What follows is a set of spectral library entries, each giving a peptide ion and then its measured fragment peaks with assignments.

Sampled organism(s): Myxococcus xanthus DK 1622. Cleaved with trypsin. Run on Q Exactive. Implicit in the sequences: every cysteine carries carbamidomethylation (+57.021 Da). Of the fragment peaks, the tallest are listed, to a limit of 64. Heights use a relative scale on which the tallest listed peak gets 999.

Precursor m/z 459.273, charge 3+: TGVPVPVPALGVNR
110.072 110
112.087 40 Imm-R-NH3
115.087 75
120.081 313
126.128 123
129.102 321
129.112 26 Imm-R
136.076 157
141.102 322 PA-CO internal
143.118 77
147.113 31
157.133 41
158.093 32 y1-NH3
159.076 229 b2
167.055 122
169.097 394 PA internal
169.119 42
169.133 994 VP-CO internal
173.129 73
175.119 370 y1
197.128 561 VP internal
201.123 32
213.123 98
213.639 27
215.138 33
225.043 131
239.095 206
255.108 34
258.145 120 b3
272.135 73 y2-NH3
273.196 392
276.164 74
282.181 81 PAL internal
283.142 32
289.161 26 y2
294.181 138 PVP internal
295.104 36
298.174 41
299.062 112
301.190 86
327.203 87 a4
345.223 27
355.198 349 b4
363.716 483 y7^2
388.229 69 y3
393.246 129
402.224 95
426.271 148 a5
430.276 32
445.252 534 y4
454.265 501 b5
523.320 42 a6
551.321 150 b6
558.338 539 y5
559.334 77
616.340 317
629.373 362 y6
650.383 33 b7
709.399 37 y7-NH3
720.352 87
726.425 999 y7
762.140 28
819.422 42
922.542 231 y9
Est. probability: 99%

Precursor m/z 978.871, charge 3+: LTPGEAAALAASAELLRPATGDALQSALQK
201.124 457
215.139 277 b2
228.133 92
231.098 999
235.108 304
242.150 170
258.144 97 y2-NH3
270.181 207
275.172 200 y2
284.124 802 PGE internal
329.129 201
334.175 109
355.160 733 PGEA internal
364.186 361
388.255 110 y3
417.213 198
426.197 469 PGEAA internal
435.224 324
497.234 460 PGEAAA internal
516.282 224
546.324 90 y5
553.370 610
578.319 199
582.325 215
610.321 437
617.362 200
627.289 104
681.353 227
711.378 89 b8
740.367 200
752.384 198
858.508 109 y8
874.458 98
907.493 546 y28^3
941.513 176 y18^2
985.041 343 y19^2
1020.562 634 y20^2
1032.531 206
1038.488 234
1056.078 899 y21^2
1103.581 278
1112.620 664 y22^2
1148.138 620 y23^2
1151.544 223
1183.651 604 y24^2
1201.088 220
1201.587 450
1218.634 481
1219.182 358 y25^2
1219.664 424
1250.622 91
1286.643 104
1299.700 380 y13
1300.687 112
1312.189 112 y27^2
1312.708 266
1331.740 181
1360.744 489 y28^2
1361.725 275
1365.639 158
1366.702 100 b15
1479.725 102
1502.723 227
1516.817 93
Est. probability: 99%